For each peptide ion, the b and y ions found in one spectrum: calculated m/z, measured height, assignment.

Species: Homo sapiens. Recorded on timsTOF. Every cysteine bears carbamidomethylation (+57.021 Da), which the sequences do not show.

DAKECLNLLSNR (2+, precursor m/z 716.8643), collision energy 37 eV
717.32[100] (b6)
716.40[81] (y6)
444.21[77] (b4)
376.19[76] (y3)
1057.53[65] (b9)
489.28[64] (y4)
602.36[62] (y5)
989.52[58] (y8)
604.24[44] (b5)
1118.56[29] (y9)

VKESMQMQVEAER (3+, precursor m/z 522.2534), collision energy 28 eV
504.24[100] (y4)
731.37[79] (y6)
603.31[66] (y5)
375.20[47] (y3)
862.41[43] (y7)
444.25[42] (b4)
604.77[41] (y10++)
733.34[39] (y12++)
431.71[34] (y7++)
703.34[30] (b6)
834.38[24] (b7)
575.29[23] (b5)
357.21[6] (b3)

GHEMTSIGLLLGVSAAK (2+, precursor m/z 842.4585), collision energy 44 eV
813.36[100] (b8)
324.13[69] (b3)
376.22[65] (y4)
475.29[63] (y5)
455.17[57] (b4)
1128.70[50] (y12)
928.58[49] (y10)
756.33[46] (b7)
926.44[34] (b9)
645.39[31] (y7)
532.31[7] (y6)

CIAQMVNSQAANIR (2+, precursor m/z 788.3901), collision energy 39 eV
759.41[100] (y7)
873.45[95] (y8)
672.38[56] (y6)
345.16[45] (b3)
473.28[38] (y4)
604.26[36] (b5)
1302.66[34] (y12)
1103.56[22] (y10)
972.52[18] (y9)
473.22[11] (b4)

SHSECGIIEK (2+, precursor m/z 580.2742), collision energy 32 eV
771.31[100] (b7)
935.45[98] (y8)
658.22[91] (b6)
225.10[85] (b2)
389.24[85] (y3)
312.13[68] (b3)
441.17[67] (b4)
884.39[60] (b8)
719.38[58] (y6)
276.16[40] (y2)
1013.44[35] (b9)
848.42[21] (y7)

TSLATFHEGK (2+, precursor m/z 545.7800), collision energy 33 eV
718.35[100] (y6)
758.38[72] (b7)
617.30[65] (y5)
789.39[54] (y7)
470.24[52] (y4)
302.17[51] (b3)
333.18[51] (y3)
989.51[50] (y9)
902.47[10] (y8)

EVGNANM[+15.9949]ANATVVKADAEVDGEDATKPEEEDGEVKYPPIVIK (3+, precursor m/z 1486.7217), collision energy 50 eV
1486.67[100] (b29++)
1159.02[53] (b23++)
1486.82[52] (y13)
1486.73[49] (b15)
1486.72[47] (y27++)

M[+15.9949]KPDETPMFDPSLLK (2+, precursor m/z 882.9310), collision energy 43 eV
1208.50[100] (b10)
617.26[76] (b5)
276.14[67] (b2)
260.20[59] (y2)
1047.55[59] (y9)
460.31[53] (y4)
672.39[50] (y6)
718.31[47] (b6)
557.37[41] (y5)
1489.72[11] (y13)
1618.75[9] (b14)

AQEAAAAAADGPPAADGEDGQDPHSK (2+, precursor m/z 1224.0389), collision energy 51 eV
468.26[100] (y4)
1012.43[61] (y9)
613.29[47] (b7)
583.28[35] (y5)
1184.48[32] (y11)
1069.45[26] (y10)
1121.52[17] (b13)
1423.61[7] (y14)
542.26[6] (b6)
768.36[6] (y7)

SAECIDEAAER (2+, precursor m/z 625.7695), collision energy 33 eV
690.31[100] (y6)
803.39[86] (y7)
963.42[30] (y8)
446.24[29] (y4)
448.15[24] (b4)
1092.46[24] (y9)
375.20[18] (y3)
288.12[18] (b3)
805.30[17] (b7)
304.16[12] (y2)
561.23[12] (b5)
575.28[10] (y5)

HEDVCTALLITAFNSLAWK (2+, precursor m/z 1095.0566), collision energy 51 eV
382.14[100] (b3)
926.40[89] (b8)
641.23[88] (b5)
1150.63[80] (y10)
517.31[78] (y4)
1152.57[76] (b10)
481.20[74] (b4)
604.35[68] (y5)
1263.71[66] (y11)
1039.49[21] (b9)
936.49[17] (y8)
1037.54[10] (y9)